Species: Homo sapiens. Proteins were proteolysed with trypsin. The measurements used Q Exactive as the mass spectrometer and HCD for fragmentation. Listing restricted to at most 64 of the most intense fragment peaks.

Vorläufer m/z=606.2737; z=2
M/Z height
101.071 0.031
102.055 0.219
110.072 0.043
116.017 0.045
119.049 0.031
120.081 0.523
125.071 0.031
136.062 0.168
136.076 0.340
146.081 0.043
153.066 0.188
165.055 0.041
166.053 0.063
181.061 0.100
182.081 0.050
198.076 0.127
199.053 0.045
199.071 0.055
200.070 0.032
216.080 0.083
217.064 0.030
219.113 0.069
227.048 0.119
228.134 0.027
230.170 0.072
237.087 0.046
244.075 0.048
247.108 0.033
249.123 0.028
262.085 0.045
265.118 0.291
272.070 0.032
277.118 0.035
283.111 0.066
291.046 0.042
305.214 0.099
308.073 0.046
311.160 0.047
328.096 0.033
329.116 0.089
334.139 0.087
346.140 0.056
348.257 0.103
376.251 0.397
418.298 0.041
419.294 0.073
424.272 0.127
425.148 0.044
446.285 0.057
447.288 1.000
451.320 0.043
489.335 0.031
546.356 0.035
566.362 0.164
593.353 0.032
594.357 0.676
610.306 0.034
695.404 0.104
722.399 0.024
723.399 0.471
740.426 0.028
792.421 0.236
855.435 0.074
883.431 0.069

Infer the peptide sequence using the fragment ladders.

For the precursor at m/z 606.2737 in charge state 2+, the neutral mass is 1210.533 Da.

b series, N-terminal end first, starting from the mass of a proton (1.007):
b1 376.251: +375.244 = A with the terminal +304.21
b2 447.288: +71.037 = A
b3 594.357: +147.069 = F
b4 723.399: +129.042 = E
b5 883.431: +160.032 = C(+57.02)
Final b -> MH+ less water: 310.10 = a gap, perhaps M(+15.99) + Y

What the steps support is [+304.2071]-AAFEC[+57.0215](310.10 Da); they leave the rest open.

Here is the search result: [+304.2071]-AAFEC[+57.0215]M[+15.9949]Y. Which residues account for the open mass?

The gap of 310.10 is M[+15.9949]Y, calculated 310.099.
Its calculated mass is 1210.532 Da, and the precursor gives 1210.533.

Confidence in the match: firm, 99%
Marked peaks:
102.055: immonium E
120.081: immonium F
136.076: immonium Y
182.081: y1
219.113: AF internal
249.123: FE-CO internal
265.118: y2-CH4SO
277.118: FE internal
305.214: cleaved tag
308.073: C[+57.0215]M[+15.9949] internal
329.116: y2
348.257: a1
376.251: b1
419.294: a2
425.148: y3-CH4SO
447.288: b2
566.362: a3
594.357: b3
695.404: a4
723.399: b4
855.435: a5
883.431: b5